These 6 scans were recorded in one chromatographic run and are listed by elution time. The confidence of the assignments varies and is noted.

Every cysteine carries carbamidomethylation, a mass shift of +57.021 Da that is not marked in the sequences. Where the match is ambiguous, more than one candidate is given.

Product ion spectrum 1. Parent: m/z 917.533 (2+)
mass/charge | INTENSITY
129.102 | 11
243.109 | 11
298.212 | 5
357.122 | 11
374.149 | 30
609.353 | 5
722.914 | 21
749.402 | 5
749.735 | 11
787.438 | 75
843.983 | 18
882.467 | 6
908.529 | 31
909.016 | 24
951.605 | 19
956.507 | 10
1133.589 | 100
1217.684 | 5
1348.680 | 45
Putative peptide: LIALIVRGDHELNEIK with an M+1 precursor 90%
Monoisotopic mass: 1832.0520 Da
Identified fragments:
882.467,y7
298.212,b3 +LIA
951.605,b9
1217.684,b11 +HE
609.353,b11^2
722.914,b13^2 +LN
787.438,b14^2 +E
843.983,b15^2 +I
129.102,y1-H2O
908.529,p-NH3^2

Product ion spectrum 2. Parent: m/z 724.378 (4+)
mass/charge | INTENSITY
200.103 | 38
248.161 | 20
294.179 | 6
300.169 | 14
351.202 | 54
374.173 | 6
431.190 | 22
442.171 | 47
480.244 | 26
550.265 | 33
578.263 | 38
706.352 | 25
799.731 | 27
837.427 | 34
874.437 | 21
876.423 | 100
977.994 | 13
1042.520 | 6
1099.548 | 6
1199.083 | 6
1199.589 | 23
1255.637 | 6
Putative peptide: LAAQLAELEAMKSSGELQKEIEFETK with an M+1 precursor 60%
Identified fragments:
248.161,y2 +TK
977.994,y17^2
1042.520,y18^2 +E
1199.083,y21^2 +AEL
799.731,y21^3
1255.637,y22^2 +L
837.427,y22^3
1199.589,y21^2+i

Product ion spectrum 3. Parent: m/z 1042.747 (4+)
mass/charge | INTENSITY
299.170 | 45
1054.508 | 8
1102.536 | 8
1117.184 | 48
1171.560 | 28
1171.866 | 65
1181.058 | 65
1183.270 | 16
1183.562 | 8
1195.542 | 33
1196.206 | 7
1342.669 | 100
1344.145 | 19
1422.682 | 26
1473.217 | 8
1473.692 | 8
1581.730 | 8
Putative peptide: GIQLTAAYGMSETCPLISAAHLNDELQAGSEDERVTYR with an M+1 precursor 60%
Identified fragments:
1181.058,y21^2
1342.669,y24^2 +PLI
1422.682,y25^2 +C
1473.217,y26^2 +T
1054.508,y28^3 +SE
1117.184,y30^3 +GM
1171.560,y31^3 +Y
299.170,b3 +GIQ

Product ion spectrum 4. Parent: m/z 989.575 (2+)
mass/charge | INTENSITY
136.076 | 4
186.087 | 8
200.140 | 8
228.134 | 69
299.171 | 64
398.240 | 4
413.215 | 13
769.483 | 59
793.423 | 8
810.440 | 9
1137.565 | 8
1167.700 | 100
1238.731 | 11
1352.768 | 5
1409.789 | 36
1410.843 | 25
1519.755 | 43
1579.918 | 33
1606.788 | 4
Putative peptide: NLAVGLGNAPSTIPVIEALK with an M+1 precursor 85%; NLAVGLGNAPSTIPVLEALK with an M+1 precursor 5%
Monoisotopic mass: 1976.1306 Da
Identified fragments (top candidate):
769.483,y7
1167.700,y11
1238.731,y12 +A
1352.768,y13 +N
1409.789,y14 +G
1579.918,y16 +GL
228.134,b2 +NL
299.171,b3 +A
398.240,b4 +V
810.440,b9
793.423,b9-NH3
200.140,a2
186.087,internal NA

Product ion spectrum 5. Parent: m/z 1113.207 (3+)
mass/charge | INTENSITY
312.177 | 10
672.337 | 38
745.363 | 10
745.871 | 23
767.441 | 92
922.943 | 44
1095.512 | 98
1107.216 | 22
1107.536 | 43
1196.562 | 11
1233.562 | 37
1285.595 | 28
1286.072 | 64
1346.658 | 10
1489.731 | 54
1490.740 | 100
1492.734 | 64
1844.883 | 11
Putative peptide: SRVPVIN[+0.9840]GLSDESHPCQLLADMQTFVEHR with an M+1 precursor 60%
Identified fragments:
312.177,y2 +HR
1233.562,y10
1346.658,y11 +L
1844.883,y15
922.943,y15^2
1285.595,y22^2
767.441,b7
1492.734,b14
1107.216,p-NH3^3

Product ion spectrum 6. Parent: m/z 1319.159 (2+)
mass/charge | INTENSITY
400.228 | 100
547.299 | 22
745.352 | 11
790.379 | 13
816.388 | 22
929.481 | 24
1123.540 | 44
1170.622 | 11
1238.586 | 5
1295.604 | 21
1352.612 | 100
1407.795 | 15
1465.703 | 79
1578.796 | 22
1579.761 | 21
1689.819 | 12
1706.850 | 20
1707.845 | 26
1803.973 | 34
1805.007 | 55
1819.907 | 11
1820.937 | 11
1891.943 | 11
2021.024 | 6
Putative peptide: ATQM[+15.9949]ALDAIQILGGN[+0.9840]GYINEFPAGR 90%
Monoisotopic mass: 2636.2905 Da
Identified fragments:
400.228,y4
547.299,y5 +F
790.379,y7 +NE
1123.540,y10 +GYI
1238.586,y11 +N[+0.9840]
1295.604,y12 +G
1352.612,y13 +G
1465.703,y14 +L
1578.796,y15 +I
1706.850,y16 +Q
1819.907,y17 +I
1689.819,y16-NH3
1707.845,y16+i

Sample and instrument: The sample was sourced from Pseudomonas putida KT2440. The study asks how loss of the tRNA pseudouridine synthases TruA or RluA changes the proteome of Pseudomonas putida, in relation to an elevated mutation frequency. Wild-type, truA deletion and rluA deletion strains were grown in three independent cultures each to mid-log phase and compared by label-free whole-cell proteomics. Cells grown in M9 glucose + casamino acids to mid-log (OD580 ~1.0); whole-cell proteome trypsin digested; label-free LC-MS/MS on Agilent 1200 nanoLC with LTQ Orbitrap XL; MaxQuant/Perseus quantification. Conditions of this sample: strain: PaW85 (KT2440 isogenic); material: whole cells; genotype: truA deletion; medium: M9 glucose + casamino acids; time: mid-log phase. The protein sample was treated with trypsin for digestion. Acquired on LTQ Orbitrap XL.